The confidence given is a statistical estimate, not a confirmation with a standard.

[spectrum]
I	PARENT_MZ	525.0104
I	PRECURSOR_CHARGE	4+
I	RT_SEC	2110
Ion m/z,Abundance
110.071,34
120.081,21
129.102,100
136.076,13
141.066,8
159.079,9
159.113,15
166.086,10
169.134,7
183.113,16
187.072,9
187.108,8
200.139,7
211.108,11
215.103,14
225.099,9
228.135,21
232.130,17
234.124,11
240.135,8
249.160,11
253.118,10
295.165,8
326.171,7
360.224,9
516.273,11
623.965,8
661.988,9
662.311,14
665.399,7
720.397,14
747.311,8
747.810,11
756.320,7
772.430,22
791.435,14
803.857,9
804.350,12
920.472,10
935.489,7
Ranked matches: {"LNFSHGTHEYHAETIKNV": "low"}
Neutral mass: 2096.012 Da
Ions assigned: imm. H = 110.071; imm. F = 120.081; imm. Y = 136.076; a2 = 200.139; b2-NH3 = 211.108; y2-NH3 = 215.103; b2 = 228.135; y2 = 232.130; y3 = 360.224; y16+++ = 623.965; y17+++ = 661.988; b14-H2O++ = 803.857; b14-NH3++ = 804.350

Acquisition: Species listed for the study: Escherichia coli and Homo sapiens. The sample: strain: A549; material: cells. Was there a digestion step? No, the peptides were measured without protease treatment. Instrument = Orbitrap Exploris 480; fragmentation = HCD.